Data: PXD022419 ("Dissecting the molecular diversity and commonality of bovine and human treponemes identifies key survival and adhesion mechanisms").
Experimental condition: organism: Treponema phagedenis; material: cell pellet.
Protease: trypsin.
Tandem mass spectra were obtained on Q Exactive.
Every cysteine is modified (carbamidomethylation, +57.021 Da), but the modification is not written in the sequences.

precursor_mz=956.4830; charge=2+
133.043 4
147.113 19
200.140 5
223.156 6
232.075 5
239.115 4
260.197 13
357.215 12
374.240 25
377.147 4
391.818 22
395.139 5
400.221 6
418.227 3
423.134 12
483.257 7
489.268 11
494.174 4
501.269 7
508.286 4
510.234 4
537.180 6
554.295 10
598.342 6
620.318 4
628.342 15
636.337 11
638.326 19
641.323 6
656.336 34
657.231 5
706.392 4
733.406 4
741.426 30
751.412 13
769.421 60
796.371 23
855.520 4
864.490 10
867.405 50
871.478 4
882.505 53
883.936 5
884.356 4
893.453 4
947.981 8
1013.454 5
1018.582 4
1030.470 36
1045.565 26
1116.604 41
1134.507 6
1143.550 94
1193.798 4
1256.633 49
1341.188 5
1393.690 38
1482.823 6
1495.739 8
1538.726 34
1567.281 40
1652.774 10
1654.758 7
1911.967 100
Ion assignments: 147.113 [y1 +K], 260.197 [y2 +I], 374.240 [y3 +N], 489.268 [y4 +D], 636.337 [y5 +F], 796.371 [y6 +C], 867.405 [y7 +A], 1030.470 [y8 +Y], 1143.550 [y9 +L], 1256.633 [y10 +I], 1393.690 [y11 +H], 418.227 [b4], 656.336 [b6 +TH], 769.421 [b7 +I], 882.505 [b8 +L], 1045.565 [b9 +Y], 1116.604 [b10 +A], 1538.726 [b13 +CFD], 1652.774 [b14 +N], 357.215 [y3-NH3], 400.221 [b4-H2O], 501.269 [b5-H2O], 638.326 [b6-H2O], 751.412 [b7-H2O], 864.490 [b8-H2O], 628.342 [a6], 741.426 [a7], 1911.967 [precursor], 232.075 [internal AC], 239.115 [internal TH], 377.147 [internal FDN], 395.139 [internal YAC], 423.134 [internal CFD], 494.174 [internal ACFD], 537.180 [internal CFDN], 133.043 [imm C(cam)]
Best match: KSTTTHILYACFDNIK
Reliability: 0.99
Alternative assignments: n/a
PTMs: only the fixed ones
Elemental formula: C85H134N22O26S
Calculated monoisotopic mass: 1910.9560 Da
Bonds covered: 12 of 15
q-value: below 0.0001
Protein: Small ribosomal subunit protein uS7 (rpsG, A0A0B7GTV5)
Residues: 36-51